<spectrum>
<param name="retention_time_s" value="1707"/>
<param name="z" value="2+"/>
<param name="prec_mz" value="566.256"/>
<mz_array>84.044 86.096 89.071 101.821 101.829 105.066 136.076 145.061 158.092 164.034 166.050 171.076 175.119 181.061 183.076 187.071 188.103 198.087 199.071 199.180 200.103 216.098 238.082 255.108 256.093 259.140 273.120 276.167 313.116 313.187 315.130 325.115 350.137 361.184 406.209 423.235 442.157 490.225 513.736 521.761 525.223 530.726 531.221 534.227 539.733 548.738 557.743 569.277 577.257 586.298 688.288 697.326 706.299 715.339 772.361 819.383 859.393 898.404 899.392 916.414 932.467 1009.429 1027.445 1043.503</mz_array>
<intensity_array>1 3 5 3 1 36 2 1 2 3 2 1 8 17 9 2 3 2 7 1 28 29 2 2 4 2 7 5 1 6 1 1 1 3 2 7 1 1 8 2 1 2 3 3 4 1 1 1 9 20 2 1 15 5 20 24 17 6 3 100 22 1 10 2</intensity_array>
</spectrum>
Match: SQGSGEYFTR - 0.99
PTMs: none
Matched intensity: 56%
Bonds covered: 8 of 9
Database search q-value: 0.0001
Cleavage: one end was not made by the enzyme
Peaks accounted for:
y1 +R	175.119
y2 +T	276.167
y3 +F	423.235
y4 +Y	586.298
y5 +E	715.339
y6 +G	772.361
y7 +S	859.393
y8 +G	916.414
b2 +SQ	216.098
b3 +G	273.120
y1-NH3	158.092
y2-NH3	259.140
y3-NH3	406.209
y4-NH3	569.277
y5-H2O	697.326
y8-H2O	898.404
y8-NH3	899.392
y9-NH3	1027.445
y9-H2O 2+	513.736
b2-H2O	198.087
b2-NH3	199.071
b3-H2O	255.108
b3-NH3	256.093
a2	188.103
precursor-NH3 2+	557.743
internal GS	145.061
internal GE	187.071
internal GEY	350.137
imm. E-H2O	84.044
imm. Y	136.076

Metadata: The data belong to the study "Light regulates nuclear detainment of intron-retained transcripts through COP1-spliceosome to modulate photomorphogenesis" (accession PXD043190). The sample material stems from Arabidopsis thaliana. Conditions of this sample: genotype: DCS1 overexpression (YFP tag); treatment: immunoprecipitation bait DCS1 (YFP tag). Protease for the digest: trypsin. Fragmentation: HCD; instrument: Orbitrap Fusion.